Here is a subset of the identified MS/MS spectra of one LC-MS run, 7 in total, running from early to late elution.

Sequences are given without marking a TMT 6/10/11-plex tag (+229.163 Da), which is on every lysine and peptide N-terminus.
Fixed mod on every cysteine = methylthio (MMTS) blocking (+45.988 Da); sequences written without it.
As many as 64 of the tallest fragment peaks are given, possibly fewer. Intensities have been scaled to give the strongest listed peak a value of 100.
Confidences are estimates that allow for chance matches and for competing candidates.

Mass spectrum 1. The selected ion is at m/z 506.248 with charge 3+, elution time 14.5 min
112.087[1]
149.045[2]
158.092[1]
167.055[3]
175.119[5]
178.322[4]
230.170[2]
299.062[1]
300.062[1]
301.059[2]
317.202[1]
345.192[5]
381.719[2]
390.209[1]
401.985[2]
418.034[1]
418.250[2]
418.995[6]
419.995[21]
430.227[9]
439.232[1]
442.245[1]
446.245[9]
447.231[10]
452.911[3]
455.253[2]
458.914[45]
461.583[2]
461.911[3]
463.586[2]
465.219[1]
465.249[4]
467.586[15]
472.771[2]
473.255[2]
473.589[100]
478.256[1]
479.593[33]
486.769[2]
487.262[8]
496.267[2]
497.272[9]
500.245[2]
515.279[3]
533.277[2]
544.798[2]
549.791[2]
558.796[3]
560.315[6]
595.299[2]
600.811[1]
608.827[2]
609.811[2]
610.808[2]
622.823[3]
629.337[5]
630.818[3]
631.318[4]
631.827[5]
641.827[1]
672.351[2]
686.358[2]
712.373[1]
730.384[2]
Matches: {"SESRTS[Phospho]LGSQR": "90%", "SESRT[Phospho]SLGSQR": "5%"}
Molecular formula: C54[13C]4H103N19[15N]O25P
Matched intensity: 47%
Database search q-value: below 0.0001
Precursor neutral mass: 1515.722 Da
Peak identities for the first candidate:
112.087[1] immonium R-17
149.045[2] unknown
158.092[1] y1-17
167.055[3] unknown
175.119[5] y1
178.322[4] unknown
230.170[2] tag ion
299.062[1] unknown
300.062[1] unknown
301.059[2] unknown
317.202[1] b1
345.192[5] b4^2
381.719[2] unknown
390.209[1] y3
401.985[2] unknown
418.034[1] unknown
418.250[2] a2
418.995[6] unknown
419.995[21] unknown
430.227[9] b6-98^2
439.232[1] unknown
442.245[1] unknown
446.245[9] b2
447.231[10] y4
452.911[3] unknown
455.253[2] unknown
458.914[45] unknown
461.583[2] unknown
461.911[3] unknown
463.586[2] unknown
465.219[1] unknown
465.249[4] unknown
467.586[15] unknown
472.771[2] unknown
473.255[2] unknown
473.589[100] p-98^3
478.256[1] unknown
479.593[33] unknown
486.769[2] b7-98^2
487.262[8] y9-98^2
496.267[2] unknown
497.272[9] unknown
500.245[2] p-18^3
515.279[3] b8-98^2
533.277[2] b3
544.798[2] unknown
549.791[2] unknown
558.796[3] b9-98^2
560.315[6] y5
595.299[2] unknown
600.811[1] unknown
608.827[2] unknown
609.811[2] unknown
610.808[2] unknown
622.823[3] b10-98^2
629.337[5] y6-98
630.818[3] unknown
631.318[4] unknown
631.827[5] unknown
641.827[1] unknown
672.351[2] b4-17
686.358[2] unknown
712.373[1] unknown
730.384[2] y7-98

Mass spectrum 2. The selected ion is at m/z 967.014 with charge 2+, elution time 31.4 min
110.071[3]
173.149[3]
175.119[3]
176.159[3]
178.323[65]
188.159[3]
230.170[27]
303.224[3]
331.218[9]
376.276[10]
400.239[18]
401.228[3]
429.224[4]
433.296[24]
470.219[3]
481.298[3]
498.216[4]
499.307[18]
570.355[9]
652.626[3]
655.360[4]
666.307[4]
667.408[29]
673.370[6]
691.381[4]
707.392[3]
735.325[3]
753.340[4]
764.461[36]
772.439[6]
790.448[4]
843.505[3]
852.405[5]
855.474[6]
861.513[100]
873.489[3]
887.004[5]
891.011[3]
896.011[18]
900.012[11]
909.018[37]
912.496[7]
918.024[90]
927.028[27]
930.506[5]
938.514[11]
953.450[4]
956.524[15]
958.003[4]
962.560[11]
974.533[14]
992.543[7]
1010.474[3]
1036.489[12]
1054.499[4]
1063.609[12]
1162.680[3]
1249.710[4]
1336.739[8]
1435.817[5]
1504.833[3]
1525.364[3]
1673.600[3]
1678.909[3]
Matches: {"TS[Phospho]VSSVTTPPPHGK": "99%"}
Molecular formula: C76[13C]8H140N19[15N]2O28P
Matched intensity: 63%
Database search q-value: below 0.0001
Precursor neutral mass: 1932.013 Da
Peak identities:
110.071[3] immonium H
173.149[3] unknown
175.119[3] unknown
176.159[3] unknown
178.323[65] unknown
188.159[3] unknown
230.170[27] tag ion
303.224[3] a1
331.218[9] b1
376.276[10] y1
400.239[18] b2-98
401.228[3] unknown
429.224[4] int PPPH
433.296[24] y2
470.219[3] a2
481.298[3] unknown
498.216[4] b2
499.307[18] b3-98
570.355[9] y3
652.626[3] unknown
655.360[4] unknown
666.307[4] b4-18
667.408[29] y4
673.370[6] b5-98
691.381[4] unknown
707.392[3] unknown
735.325[3] unknown
753.340[4] b5-18
764.461[36] y5
772.439[6] b6-98
790.448[4] unknown
843.505[3] unknown
852.405[5] b6-18
855.474[6] unknown
861.513[100] y6
873.489[3] b7-98
887.004[5] unknown
891.011[3] unknown
896.011[18] unknown
900.012[11] unknown
909.018[37] unknown
912.496[7] unknown
918.024[90] p-98^2
927.028[27] unknown
930.506[5] unknown
938.514[11] unknown
953.450[4] b7-18
956.524[15] unknown
958.003[4] p-18^2
962.560[11] y7
974.533[14] b8-98
992.543[7] unknown
1010.474[3] unknown
1036.489[12] unknown
1054.499[4] b8-18
1063.609[12] y8
1162.680[3] y9
1249.710[4] y10
1336.739[8] y11
1435.817[5] y12
1504.833[3] y13-98
1525.364[3] unknown
1673.600[3] unknown
1678.909[3] unknown

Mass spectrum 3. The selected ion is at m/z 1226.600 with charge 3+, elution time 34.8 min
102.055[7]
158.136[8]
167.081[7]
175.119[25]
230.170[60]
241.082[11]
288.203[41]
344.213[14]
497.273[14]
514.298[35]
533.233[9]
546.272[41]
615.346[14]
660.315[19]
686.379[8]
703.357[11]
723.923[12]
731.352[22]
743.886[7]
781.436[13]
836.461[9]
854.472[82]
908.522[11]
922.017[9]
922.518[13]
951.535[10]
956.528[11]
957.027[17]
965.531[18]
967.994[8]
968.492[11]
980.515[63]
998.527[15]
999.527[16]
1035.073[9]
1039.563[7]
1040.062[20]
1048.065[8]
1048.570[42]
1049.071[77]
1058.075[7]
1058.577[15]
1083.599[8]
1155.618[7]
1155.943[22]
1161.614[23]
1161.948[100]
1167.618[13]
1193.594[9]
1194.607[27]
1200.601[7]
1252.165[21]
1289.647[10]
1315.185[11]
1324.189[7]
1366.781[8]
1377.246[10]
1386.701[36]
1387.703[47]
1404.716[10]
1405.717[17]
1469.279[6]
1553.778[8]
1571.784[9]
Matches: {"NSDNAPEKGNKSPS[Phospho]PPPDGS[Phospho]PAATPEIR": "95%"}
Molecular formula: C142[13C]12H250N39[15N]3O57P2
Matched intensity: 61%
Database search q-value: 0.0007
Precursor neutral mass: 3676.778 Da
Peak identities:
102.055[7] immonium E
158.136[8] unknown
167.081[7] unknown
175.119[25] y1
230.170[60] tag ion
241.082[11] unknown
288.203[41] y2
344.213[14] b1
497.273[14] y4-17
514.298[35] y4
533.233[9] unknown
546.272[41] b3
615.346[14] y5
660.315[19] b4
686.379[8] y6
703.357[11] a5
723.923[12] unknown
731.352[22] b5
743.886[7] unknown
781.436[13] unknown
836.461[9] y8-18
854.472[82] y8
908.522[11] unknown
922.017[9] b11^2
922.518[13] b11^2 M+1
951.535[10] unknown
956.528[11] b12-18^2
957.027[17] b12-17^2
965.531[18] b12^2
967.994[8] unknown
968.492[11] unknown
980.515[63] y10-98
998.527[15] unknown
999.527[16] unknown
1035.073[9] unknown
1039.563[7] unknown
1040.062[20] unknown
1048.065[8] unknown
1048.570[42] b14-98^2
1049.071[77] b14-98^2 M+1
1058.075[7] unknown
1058.577[15] unknown
1083.599[8] unknown
1155.618[7] unknown
1155.943[22] unknown
1161.614[23] unknown
1161.948[100] unknown
1167.618[13] unknown
1193.594[9] unknown
1194.607[27] b16^2
1200.601[7] unknown
1252.165[21] unknown
1289.647[10] y13-98
1315.185[11] unknown
1324.189[7] unknown
1366.781[8] unknown
1377.246[10] unknown
1386.701[36] y14-98
1387.703[47] y14-98 M+1
1404.716[10] unknown
1405.717[17] unknown
1469.279[6] unknown
1553.778[8] unknown
1571.784[9] unknown

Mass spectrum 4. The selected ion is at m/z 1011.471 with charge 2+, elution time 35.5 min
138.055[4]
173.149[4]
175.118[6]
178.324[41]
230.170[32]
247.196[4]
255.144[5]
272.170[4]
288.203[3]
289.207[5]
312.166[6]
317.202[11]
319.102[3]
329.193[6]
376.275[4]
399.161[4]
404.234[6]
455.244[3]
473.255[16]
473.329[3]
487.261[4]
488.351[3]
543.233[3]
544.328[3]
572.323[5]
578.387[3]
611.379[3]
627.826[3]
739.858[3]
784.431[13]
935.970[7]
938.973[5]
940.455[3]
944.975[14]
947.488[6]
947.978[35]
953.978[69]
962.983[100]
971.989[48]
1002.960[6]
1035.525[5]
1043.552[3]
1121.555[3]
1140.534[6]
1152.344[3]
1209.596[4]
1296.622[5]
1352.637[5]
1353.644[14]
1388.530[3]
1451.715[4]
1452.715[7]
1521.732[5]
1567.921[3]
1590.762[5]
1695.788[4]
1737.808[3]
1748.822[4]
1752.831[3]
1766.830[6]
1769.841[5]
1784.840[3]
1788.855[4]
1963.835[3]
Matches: {"SSS[Phospho]VGSSSSYPISSAGPR": "98%"}
Molecular formula: C78[13C]4H134N22[15N]O34P
Matched intensity: 25%
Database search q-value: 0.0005
Precursor neutral mass: 2020.927 Da
Peak identities:
138.055[4] unknown
173.149[4] unknown
175.118[6] y1
178.324[41] unknown
230.170[32] tag ion
247.196[4] unknown
255.144[5] y2-17
272.170[4] y2
288.203[3] unknown
289.207[5] a1
312.166[6] y3-17
317.202[11] b1
319.102[3] unknown
329.193[6] y3
376.275[4] unknown
399.161[4] unknown
404.234[6] b2
455.244[3] unknown
473.255[16] b3-98
473.329[3] unknown
487.261[4] y5
488.351[3] unknown
543.233[3] a3
544.328[3] unknown
572.323[5] b4-98
578.387[3] unknown
611.379[3] unknown
627.826[3] unknown
739.858[3] unknown
784.431[13] y8
935.970[7] unknown
938.973[5] unknown
940.455[3] unknown
944.975[14] unknown
947.488[6] y9
947.978[35] unknown
953.978[69] unknown
962.983[100] unknown
971.989[48] unknown
1002.960[6] p-17^2
1035.525[5] unknown
1043.552[3] unknown
1121.555[3] y11
1140.534[6] b10-98
1152.344[3] unknown
1209.596[4] unknown
1296.622[5] unknown
1352.637[5] y14
1353.644[14] unknown
1388.530[3] unknown
1451.715[4] y15
1452.715[7] unknown
1521.732[5] unknown
1567.921[3] unknown
1590.762[5] unknown
1695.788[4] unknown
1737.808[3] unknown
1748.822[4] unknown
1752.831[3] unknown
1766.830[6] unknown
1769.841[5] unknown
1784.840[3] unknown
1788.855[4] unknown
1963.835[3] unknown

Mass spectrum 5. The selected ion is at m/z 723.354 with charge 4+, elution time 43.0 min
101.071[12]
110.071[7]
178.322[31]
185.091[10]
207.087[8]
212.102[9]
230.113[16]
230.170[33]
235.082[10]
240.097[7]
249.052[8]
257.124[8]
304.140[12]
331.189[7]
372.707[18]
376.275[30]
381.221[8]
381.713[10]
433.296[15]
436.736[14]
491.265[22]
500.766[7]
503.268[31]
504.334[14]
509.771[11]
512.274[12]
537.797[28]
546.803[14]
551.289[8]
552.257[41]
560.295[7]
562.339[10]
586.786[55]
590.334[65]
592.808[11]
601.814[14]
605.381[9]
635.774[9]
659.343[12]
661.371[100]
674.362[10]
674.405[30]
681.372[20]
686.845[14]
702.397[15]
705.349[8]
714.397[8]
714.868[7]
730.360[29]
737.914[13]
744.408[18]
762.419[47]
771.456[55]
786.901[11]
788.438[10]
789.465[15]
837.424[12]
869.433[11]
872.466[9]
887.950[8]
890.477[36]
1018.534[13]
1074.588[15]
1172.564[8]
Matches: {"SSSVATQQTTLSSIPS[Phospho]HPS[Phospho]TAGK": "95%"}
Molecular formula: C110[13C]8H200N30[15N]2O47P2
Matched intensity: 61%
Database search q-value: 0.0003
Precursor neutral mass: 2889.387 Da
Peak identities:
101.071[12] immonium Q
110.071[7] immonium H
178.322[31] unknown
185.091[10] unknown
207.087[8] unknown
212.102[9] int TQ-18
230.113[16] int TQ
230.170[33] tag ion
235.082[10] unknown
240.097[7] unknown
249.052[8] unknown
257.124[8] int QQ
304.140[12] unknown
331.189[7] unknown
372.707[18] unknown
376.275[30] y1
381.221[8] unknown
381.713[10] unknown
433.296[15] y2
436.736[14] unknown
491.265[22] b3
500.766[7] unknown
503.268[31] unknown
504.334[14] y3
509.771[11] unknown
512.274[12] unknown
537.797[28] unknown
546.803[14] unknown
551.289[8] unknown
552.257[41] unknown
560.295[7] unknown
562.339[10] a4
586.786[55] y9-98^2
590.334[65] b4
592.808[11] unknown
601.814[14] unknown
605.381[9] y4
635.774[9] y9^2
659.343[12] unknown
661.371[100] b5
674.362[10] unknown
674.405[30] y5-98
681.372[20] unknown
686.845[14] y11-98^2
702.397[15] unknown
705.349[8] unknown
714.397[8] unknown
714.868[7] unknown
730.360[29] y12-98^2
737.914[13] unknown
744.408[18] b6-18
762.419[47] b6
771.456[55] y6-98
786.901[11] y13-98^2
788.438[10] unknown
789.465[15] unknown
837.424[12] y14-98^2
869.433[11] y6
872.466[9] b7-18
887.950[8] y15-98^2
890.477[36] b7
1018.534[13] b8
1074.588[15] unknown
1172.564[8] y9-98

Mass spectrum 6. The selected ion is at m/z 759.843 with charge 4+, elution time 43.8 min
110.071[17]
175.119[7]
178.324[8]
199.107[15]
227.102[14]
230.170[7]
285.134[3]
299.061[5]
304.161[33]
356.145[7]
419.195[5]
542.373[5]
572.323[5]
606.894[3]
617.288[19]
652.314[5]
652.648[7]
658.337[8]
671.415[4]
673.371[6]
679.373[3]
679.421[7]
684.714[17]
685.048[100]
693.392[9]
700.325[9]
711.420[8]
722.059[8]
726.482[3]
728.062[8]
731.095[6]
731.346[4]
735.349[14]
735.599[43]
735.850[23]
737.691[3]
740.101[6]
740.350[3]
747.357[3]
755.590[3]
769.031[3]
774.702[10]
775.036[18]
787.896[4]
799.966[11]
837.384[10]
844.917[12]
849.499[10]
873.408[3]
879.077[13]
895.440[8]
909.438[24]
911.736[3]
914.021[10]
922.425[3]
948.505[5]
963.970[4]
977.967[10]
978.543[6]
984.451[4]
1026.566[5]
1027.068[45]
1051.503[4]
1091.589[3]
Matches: {"NLSELEREDSTANEHFHT[Phospho]PTDER": "98%"}
Molecular formula: C120[13C]4H192N36[15N]O50P
Matched intensity: 39%
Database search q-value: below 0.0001
Precursor neutral mass: 3035.343 Da
Peak identities:
110.071[17] immonium H
175.119[7] y1
178.324[8] unknown
199.107[15] unknown
227.102[14] unknown
230.170[7] tag ion
285.134[3] unknown
299.061[5] unknown
304.161[33] y2
356.145[7] unknown
419.195[5] unknown
542.373[5] unknown
572.323[5] unknown
606.894[3] unknown
617.288[19] y5
652.314[5] b15^3
652.648[7] b15^3 M+1
658.337[8] b9^2
671.415[4] unknown
673.371[6] b4
679.373[3] unknown
679.421[7] unknown
684.714[17] unknown
685.048[100] unknown
693.392[9] unknown
700.325[9] y6-98
711.420[8] unknown
722.059[8] unknown
726.482[3] unknown
728.062[8] unknown
731.095[6] unknown
731.346[4] unknown
735.349[14] p-98^4
735.599[43] p-98^4 M+1
735.850[23] p-98^4 M+2
737.691[3] unknown
740.101[6] unknown
740.350[3] unknown
747.357[3] unknown
755.590[3] p-17^4
769.031[3] unknown
774.702[10] unknown
775.036[18] unknown
787.896[4] b12^2
799.966[11] unknown
837.384[10] y7-98
844.917[12] b13^2
849.499[10] unknown
873.408[3] unknown
879.077[13] unknown
895.440[8] unknown
909.438[24] b14^2
911.736[3] b21^3
914.021[10] unknown
922.425[3] unknown
948.505[5] unknown
963.970[4] unknown
977.967[10] b15^2
978.543[6] unknown
984.451[4] y8-98
1026.566[5] unknown
1027.068[45] unknown
1051.503[4] b16^2
1091.589[3] unknown

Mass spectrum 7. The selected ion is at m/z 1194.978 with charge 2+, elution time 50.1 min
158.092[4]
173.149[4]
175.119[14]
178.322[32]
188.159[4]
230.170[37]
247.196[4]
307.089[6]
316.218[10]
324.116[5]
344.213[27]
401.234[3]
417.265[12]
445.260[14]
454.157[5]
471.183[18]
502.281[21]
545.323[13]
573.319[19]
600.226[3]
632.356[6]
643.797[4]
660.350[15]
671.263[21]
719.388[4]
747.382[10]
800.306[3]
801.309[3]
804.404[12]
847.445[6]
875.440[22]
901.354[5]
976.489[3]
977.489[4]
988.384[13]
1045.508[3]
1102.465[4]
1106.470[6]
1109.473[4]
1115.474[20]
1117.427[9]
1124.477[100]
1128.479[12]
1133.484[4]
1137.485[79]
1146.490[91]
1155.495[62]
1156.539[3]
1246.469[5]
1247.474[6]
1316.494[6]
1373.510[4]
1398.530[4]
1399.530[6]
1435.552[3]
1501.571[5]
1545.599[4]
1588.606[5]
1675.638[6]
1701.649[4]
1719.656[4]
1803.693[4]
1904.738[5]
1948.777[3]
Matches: {"NTGASSGATS[Phospho]EESTEAEFCR": "98%"}
Molecular formula: C88[13C]4H147N25[15N]O42PS2
Matched intensity: 41%
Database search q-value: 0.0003
Precursor neutral mass: 2387.941 Da
Peak identities:
158.092[4] y1-17
173.149[4] unknown
175.119[14] y1
178.322[32] unknown
188.159[4] unknown
230.170[37] tag ion
247.196[4] unknown
307.089[6] y2-17
316.218[10] a1
324.116[5] y2
344.213[27] b1
401.234[3] unknown
417.265[12] a2
445.260[14] b2
454.157[5] y3-17
471.183[18] y3
502.281[21] b3
545.323[13] a4
573.319[19] b4
600.226[3] y4
632.356[6] a5
643.797[4] unknown
660.350[15] b5
671.263[21] y5
719.388[4] a6
747.382[10] b6
800.306[3] y6
801.309[3] unknown
804.404[12] b7
847.445[6] a8
875.440[22] b8
901.354[5] y7
976.489[3] b9
977.489[4] unknown
988.384[13] y8
1045.508[3] b10-98
1102.465[4] unknown
1106.470[6] unknown
1109.473[4] unknown
1115.474[20] unknown
1117.427[9] y9
1124.477[100] unknown
1128.479[12] unknown
1133.484[4] unknown
1137.485[79] unknown
1146.490[91] unknown
1155.495[62] unknown
1156.539[3] unknown
1246.469[5] y10
1247.474[6] y10 M+1
1316.494[6] unknown
1373.510[4] unknown
1398.530[4] unknown
1399.530[6] unknown
1435.552[3] unknown
1501.571[5] unknown
1545.599[4] unknown
1588.606[5] unknown
1675.638[6] unknown
1701.649[4] unknown
1719.656[4] unknown
1803.693[4] unknown
1904.738[5] unknown
1948.777[3] unknown

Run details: The sample was obtained from Mus musculus. Sample conditions: strain: C57BL/6J; material: quadriceps muscle; extract: TiO2 phosphopeptide enrichment (acetyl-lysine flow-through); sex: female; mixed groups: young, aged, aged + Corylin, pooled reference. The enzyme used for digestion was trypsin. MS/MS acquired on Orbitrap Fusion Lumos.